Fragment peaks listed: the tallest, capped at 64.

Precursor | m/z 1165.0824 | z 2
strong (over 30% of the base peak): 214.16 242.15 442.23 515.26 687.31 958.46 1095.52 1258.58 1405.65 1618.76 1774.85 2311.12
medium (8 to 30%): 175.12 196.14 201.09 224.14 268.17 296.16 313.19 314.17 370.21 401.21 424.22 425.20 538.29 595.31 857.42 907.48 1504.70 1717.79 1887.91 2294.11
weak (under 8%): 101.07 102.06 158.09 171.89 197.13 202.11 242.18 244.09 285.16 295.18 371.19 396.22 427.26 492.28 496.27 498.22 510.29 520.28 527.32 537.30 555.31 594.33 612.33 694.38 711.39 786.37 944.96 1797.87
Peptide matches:
1) QLAEIGVNVFYHTAVGDNPER: 99%
Modifications: none
Molecular formula: C103H157N29O33
Calculated monoisotopic mass: 2328.1499 Da
Mass error: +0.2 ppm
Intensity explained: 83%
Protein's organism: Bacillus subtilis
Neutral mass: 2328.150 Da
Order not shown by the fragments: Q1-L2, N8-V9, G16-D17, P19-E20
Explained peaks:
m/z 175.12: y1 +R
m/z 401.21: y3 +PE
m/z 515.26: y4 +N
m/z 687.31: y6 +GD
m/z 786.37: y7 +V
m/z 857.42: y8 +A
m/z 958.46: y9 +T
m/z 1095.52: y10 +H
m/z 1258.58: y11 +Y
m/z 1405.65: y12 +F
m/z 1618.76: y14 +NV
m/z 1774.85: y16 +GV
m/z 242.15: b2 +QL
m/z 313.19: b3 +A
m/z 442.23: b4 +E
m/z 555.31: b5 +I
m/z 612.33: b6 +G
m/z 711.39: b7 +V
m/z 158.09: y1-17
m/z 498.22: y4-17
m/z 224.14: b2-18
m/z 295.18: b3-18
m/z 296.16: b3-17
m/z 424.22: b4-18
m/z 425.20: b4-17
m/z 537.30: b5-18
m/z 538.29: b5-17
m/z 594.33: b6-18
m/z 595.31: b6-17
m/z 694.38: b7-17
m/z 907.48: b9-17
m/z 1797.87: b17-17
m/z 101.07: a1
m/z 214.16: a2
m/z 527.32: a5
m/z 201.09: internal AE
m/z 314.17: internal LAE
m/z 370.21: internal GVNV
m/z 371.19: internal AEIG
m/z 427.26: internal LAEI
m/z 102.06: E immonium

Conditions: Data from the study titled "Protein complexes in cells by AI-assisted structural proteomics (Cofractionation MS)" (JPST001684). The sample was obtained from Bacillus subtilis subsp. subtilis str. 168. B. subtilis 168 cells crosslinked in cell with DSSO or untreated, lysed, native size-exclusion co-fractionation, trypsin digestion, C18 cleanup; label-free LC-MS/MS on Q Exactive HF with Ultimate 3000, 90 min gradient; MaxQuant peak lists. Conditions of this sample: strain: 168. The digesting enzyme was trypsin.